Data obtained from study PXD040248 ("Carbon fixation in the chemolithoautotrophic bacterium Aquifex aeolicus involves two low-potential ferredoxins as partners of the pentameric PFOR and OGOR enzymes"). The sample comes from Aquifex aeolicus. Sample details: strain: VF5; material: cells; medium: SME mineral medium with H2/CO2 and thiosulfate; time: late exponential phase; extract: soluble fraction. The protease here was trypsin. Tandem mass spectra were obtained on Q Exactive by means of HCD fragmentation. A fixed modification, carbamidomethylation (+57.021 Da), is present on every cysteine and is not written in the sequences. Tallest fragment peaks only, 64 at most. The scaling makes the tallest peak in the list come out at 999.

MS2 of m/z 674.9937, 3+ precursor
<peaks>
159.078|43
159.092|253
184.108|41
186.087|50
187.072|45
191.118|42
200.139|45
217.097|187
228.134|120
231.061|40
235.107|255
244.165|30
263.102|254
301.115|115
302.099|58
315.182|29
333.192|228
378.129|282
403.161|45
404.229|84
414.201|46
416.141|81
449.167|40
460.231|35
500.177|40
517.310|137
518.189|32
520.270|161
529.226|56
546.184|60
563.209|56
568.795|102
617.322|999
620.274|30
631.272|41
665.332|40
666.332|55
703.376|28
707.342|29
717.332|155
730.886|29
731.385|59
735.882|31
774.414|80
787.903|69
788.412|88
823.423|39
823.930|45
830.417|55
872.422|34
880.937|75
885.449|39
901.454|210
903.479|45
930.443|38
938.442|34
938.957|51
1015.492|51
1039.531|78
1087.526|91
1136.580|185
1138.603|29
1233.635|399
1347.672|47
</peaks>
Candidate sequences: {"FDDANLNPPHQAADIAWK": 0.99}
Modified residues: none; Molecular formula: C91H131N25O28; Theoretical neutral mass: 2021.9595 Da; Precursor mass error: -0.1 ppm; Cleavages seen: 13 of 17; From protein: Flavocytochrome C sulfide dehydrogenase (dhsU, O66598); Residues: 283-300; Species: Aquifex aeolicus; Neutral mass: 2021.959 Da
Matched peaks:
<peaks>
159.078|43 <DA-CO internal>
159.092|253 <imm. W>
184.108|41 <?>
186.087|50 <AN internal>
187.072|45 <DA internal>
191.118|42 <?>
200.139|45 <NL-CO internal>
217.097|187 <?>
228.134|120 <NL internal>
231.061|40 <DD internal>
235.107|255 <a2>
244.165|30 <?>
263.102|254 <b2>
301.115|115 <DAN internal>
302.099|58 <DDA internal>
315.182|29 <y2-H2O>
333.192|228 <y2>
378.129|282 <b3>
403.161|45 <?>
404.229|84 <y3>
414.201|46 <?>
416.141|81 <DDAN internal>
449.167|40 <b4>
460.231|35 <PPHQ internal>
500.177|40 <?>
517.310|137 <y4>
518.189|32 <?>
520.270|161 <y9(2+)>
529.226|56 <?>
546.184|60 <b5-NH3>
563.209|56 <b5>
568.795|102 <y10(2+)>
617.322|999 <y11(2+)>
620.274|30 <PHQAAD internal>
631.272|41 <?>
665.332|40 <y12-H2O(2+)>
666.332|55 <?>
703.376|28 <y6>
707.342|29 <?>
717.332|155 <?>
730.886|29 <y13(2+)>
731.385|59 <?>
735.882|31 <?>
774.414|80 <y7>
787.903|69 <y14(2+)>
788.412|88 <?>
823.423|39 <y15(2+)>
823.930|45 <y15(2+) M+1>
830.417|55 <?>
872.422|34 <y16-NH3(2+)>
880.937|75 <y16(2+)>
885.449|39 <y8-NH3>
901.454|210 <?>
903.479|45 <?>
930.443|38 <?>
938.442|34 <?>
938.957|51 <?>
1015.492|51 <?>
1039.531|78 <y9>
1087.526|91 <?>
1136.580|185 <y10>
1138.603|29 <?>
1233.635|399 <y11>
1347.672|47 <y12>
</peaks>